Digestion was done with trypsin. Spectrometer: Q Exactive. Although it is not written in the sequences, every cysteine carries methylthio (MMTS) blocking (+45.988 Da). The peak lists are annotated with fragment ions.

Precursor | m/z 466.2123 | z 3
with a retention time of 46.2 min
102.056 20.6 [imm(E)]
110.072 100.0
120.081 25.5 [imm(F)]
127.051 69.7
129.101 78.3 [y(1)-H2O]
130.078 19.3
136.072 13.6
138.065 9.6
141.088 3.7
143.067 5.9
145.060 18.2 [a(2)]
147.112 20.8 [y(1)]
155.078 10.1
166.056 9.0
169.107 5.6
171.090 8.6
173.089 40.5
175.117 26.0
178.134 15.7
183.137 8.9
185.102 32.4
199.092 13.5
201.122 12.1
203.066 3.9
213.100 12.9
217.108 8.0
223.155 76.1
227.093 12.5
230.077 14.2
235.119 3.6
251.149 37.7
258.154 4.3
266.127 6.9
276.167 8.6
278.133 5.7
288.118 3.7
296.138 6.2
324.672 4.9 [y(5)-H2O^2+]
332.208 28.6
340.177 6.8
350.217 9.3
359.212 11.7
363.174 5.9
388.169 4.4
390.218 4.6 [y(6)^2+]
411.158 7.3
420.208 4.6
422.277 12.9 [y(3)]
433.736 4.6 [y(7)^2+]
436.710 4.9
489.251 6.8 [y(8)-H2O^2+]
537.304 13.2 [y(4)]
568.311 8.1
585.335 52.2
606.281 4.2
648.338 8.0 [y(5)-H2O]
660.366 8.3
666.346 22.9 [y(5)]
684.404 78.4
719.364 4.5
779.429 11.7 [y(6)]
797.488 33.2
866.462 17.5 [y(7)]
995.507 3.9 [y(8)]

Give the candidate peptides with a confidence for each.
{"GDDNESLEDFKK": 0.99}

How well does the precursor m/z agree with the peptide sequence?
The computed m/z is 466.2124; the error is therefore -0.2 ppm.

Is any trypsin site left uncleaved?
Uncut after K11; total 1.

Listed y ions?
y1, y3, y4, y5, y6, y7 and y8.

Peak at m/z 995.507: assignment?
The peak at m/z 995.507 is y(8): the last 8 residues (ESLEDFKK), charge 1+.